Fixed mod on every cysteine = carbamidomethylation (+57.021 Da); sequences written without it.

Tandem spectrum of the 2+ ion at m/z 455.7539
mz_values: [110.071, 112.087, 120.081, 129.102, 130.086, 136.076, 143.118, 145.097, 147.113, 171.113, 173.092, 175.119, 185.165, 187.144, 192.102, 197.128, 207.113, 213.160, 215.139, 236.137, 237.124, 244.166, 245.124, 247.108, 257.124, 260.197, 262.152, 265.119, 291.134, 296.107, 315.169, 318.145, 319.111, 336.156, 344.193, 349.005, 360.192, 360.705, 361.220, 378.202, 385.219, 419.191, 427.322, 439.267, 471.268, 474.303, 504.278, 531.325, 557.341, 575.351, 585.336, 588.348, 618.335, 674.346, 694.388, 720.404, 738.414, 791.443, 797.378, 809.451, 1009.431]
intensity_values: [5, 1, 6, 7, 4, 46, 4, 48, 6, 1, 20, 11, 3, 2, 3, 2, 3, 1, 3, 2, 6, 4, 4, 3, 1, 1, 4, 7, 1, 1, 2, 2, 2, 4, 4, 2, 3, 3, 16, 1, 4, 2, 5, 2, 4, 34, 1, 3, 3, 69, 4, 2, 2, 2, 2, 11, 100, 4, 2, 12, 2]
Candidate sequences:
* TAYTIVSR: 0.99
Formula: C40H67N11O13
Theoretical neutral mass: 909.4920 Da
Error: +1.4 ppm
Explained intensity: 83%
Bond coverage: 7 of 7
Measured neutral mass: 909.493 Da
Peptide ends: one end was not made by the enzyme
Order not shown by the fragments: none
Peak assignments: 175.119 is y1 | 262.152 is y2 | 361.220 is y3 | 474.303 is y4 | 575.351 is y5 | 738.414 is y6 | 809.451 is y7 | 173.092 is b2 | 336.156 is b3 | 245.124 is y2-NH3 | 344.193 is y3-NH3 | 557.341 is y5-H2O | 720.404 is y6-H2O | 360.705 is y6-H2O(2+) | 791.443 is y7-H2O | 318.145 is b3-H2O | 419.191 is b4-H2O | 145.097 is a2 | 185.165 is int IV-CO | 187.144 is int TI-CO | 197.128 is int TI-H2O | 213.160 is int IV | 215.139 is int TI | 237.124 is int YT-CO | 247.108 is int YT-H2O | 265.119 is int YT | 360.192 is int YTI-H2O | 378.202 is int YTI | 112.087 is imm R-NH3 | 136.076 is imm Y

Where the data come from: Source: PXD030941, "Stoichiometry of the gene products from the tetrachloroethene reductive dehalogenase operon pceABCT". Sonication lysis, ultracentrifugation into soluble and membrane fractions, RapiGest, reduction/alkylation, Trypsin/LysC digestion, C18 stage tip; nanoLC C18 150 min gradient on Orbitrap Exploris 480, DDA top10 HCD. Digestion enzyme: trypsin. Acquisition instrument: Orbitrap Exploris 480.